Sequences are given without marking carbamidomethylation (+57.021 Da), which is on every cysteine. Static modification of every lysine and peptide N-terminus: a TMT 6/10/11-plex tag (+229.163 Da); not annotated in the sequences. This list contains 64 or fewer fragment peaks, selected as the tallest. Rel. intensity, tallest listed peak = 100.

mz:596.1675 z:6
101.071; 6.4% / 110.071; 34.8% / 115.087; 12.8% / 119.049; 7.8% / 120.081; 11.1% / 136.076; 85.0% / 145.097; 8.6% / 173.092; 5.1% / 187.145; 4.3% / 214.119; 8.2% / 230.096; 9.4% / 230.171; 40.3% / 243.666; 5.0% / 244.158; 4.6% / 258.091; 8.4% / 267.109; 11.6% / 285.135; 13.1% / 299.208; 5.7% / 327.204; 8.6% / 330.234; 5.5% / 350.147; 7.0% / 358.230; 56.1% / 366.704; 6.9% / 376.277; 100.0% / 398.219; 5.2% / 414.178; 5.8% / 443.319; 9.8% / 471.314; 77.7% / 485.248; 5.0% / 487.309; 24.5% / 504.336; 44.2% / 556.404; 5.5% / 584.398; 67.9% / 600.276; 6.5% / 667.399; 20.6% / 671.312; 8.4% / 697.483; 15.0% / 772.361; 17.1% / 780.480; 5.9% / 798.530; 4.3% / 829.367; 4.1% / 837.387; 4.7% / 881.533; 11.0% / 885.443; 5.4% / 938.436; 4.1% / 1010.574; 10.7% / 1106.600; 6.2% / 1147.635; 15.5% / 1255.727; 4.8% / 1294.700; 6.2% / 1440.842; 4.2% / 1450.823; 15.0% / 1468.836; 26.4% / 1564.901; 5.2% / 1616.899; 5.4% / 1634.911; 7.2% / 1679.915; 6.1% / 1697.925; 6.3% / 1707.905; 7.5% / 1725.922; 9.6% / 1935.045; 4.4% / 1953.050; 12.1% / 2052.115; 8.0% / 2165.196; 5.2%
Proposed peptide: QLLLTADDRVNPCIGGVILFHETLYQK (very strong)
Formula: C156[13C]8H265N39[15N]2O45S; Calculated monoisotopic mass: 3570.9638 Da; Precursor error: -0.7 ppm; Explained intensity: 87%; Backbone bonds with an ion: 19 of 26; Taxon: Homo sapiens; Precursor neutral mass: 3570.961 Da; Order not fixed by the main ion series: A6-R9, V10-N11, P12-C13, I14-G16
Annotated peaks: 101.071 = Imm-Q; 110.071 = Imm-H; 120.081 = Imm-F; 136.076 = Imm-Y; 145.097 = int. TA-28; 173.092 = int. TA; 214.119 = int. VN; 230.096 = int. PC-28; 230.171 = intact tag; 244.158 = y2-17^2; 258.091 = int. PC; 267.109 = int. HE; 285.135 = int. FH; 327.204 = int. IGGV; 330.234 = a1; 358.230 = b1; 376.277 = y1; 398.219 = int. LFH; 414.178 = int. FHE; 443.319 = a2; 471.314 = b2; 485.248 = int. DRVN; 487.309 = y2-17; 504.336 = y2; 556.404 = a3; 584.398 = b3; 667.399 = y3; 697.483 = b4; 780.480 = y4; 798.530 = b5; 881.533 = y5; 1010.574 = y6; 1147.635 = y7; 1255.727 = b9; 1294.700 = y8; 1440.842 = a11; 1450.823 = b11-18; 1468.836 = b11; 1697.925 = a13; 1707.905 = b13-18; 1725.922 = b13; 1935.045 = b16-18; 1953.050 = b16; 2052.115 = b17; 2165.196 = b18

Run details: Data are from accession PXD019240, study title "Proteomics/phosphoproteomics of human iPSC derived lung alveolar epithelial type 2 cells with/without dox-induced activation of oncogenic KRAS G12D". Taxonomy: Homo sapiens. Conditions of this sample: strain: iPSC line with NKX2-1 GFP and SFTPC tdTomato reporters; material: iPSC-derived alveolar epithelial type 2 cells; genotype: doxycycline-inducible KRAS G12D in AAVS1; extract: whole proteome; tmt mix: doxycycline vs vehicle. Proteolysis: trypsin. Note that the instrument was Q Exactive HF-X. Multiply charged fragments may be listed at their singly charged m/z, since the data were charge-deconvoluted.